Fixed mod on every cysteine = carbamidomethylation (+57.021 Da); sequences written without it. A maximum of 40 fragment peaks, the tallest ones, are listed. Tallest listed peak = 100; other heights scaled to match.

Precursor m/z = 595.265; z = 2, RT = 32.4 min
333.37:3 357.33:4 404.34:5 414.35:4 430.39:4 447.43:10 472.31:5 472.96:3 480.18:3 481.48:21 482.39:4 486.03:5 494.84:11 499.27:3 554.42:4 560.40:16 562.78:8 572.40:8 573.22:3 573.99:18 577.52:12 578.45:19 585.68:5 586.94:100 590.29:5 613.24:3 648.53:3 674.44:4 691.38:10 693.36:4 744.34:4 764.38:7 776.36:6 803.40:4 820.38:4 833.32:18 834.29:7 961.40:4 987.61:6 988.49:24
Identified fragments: y3 at 404.34 | y5 at 590.29 | y6 at 776.36 | y7 at 833.32 | y8 at 961.40 | y8^2 at 481.48 | b3 at 357.33 | b4 at 414.35 | y7 isotope at 834.29
Ranking:
1) DIQGWGENDR, 99%
Calculated mass: 1188.5160 Da
Matched intensity: 19%
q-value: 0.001
Taxon: Chlamydomonas reinhardtii
Residues whose order the peaks leave open: D1-I2, G6-E7, N8-R10

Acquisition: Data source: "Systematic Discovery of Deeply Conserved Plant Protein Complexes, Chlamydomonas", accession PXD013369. The analysed material came from Chlamydomonas reinhardtii. The sample: run type: fraction series; material: whole cells; fraction: 50. Digestion: trypsin. Peptide fragmentation: CID. The fragment scans are low resolution (about ±0.5 m/z).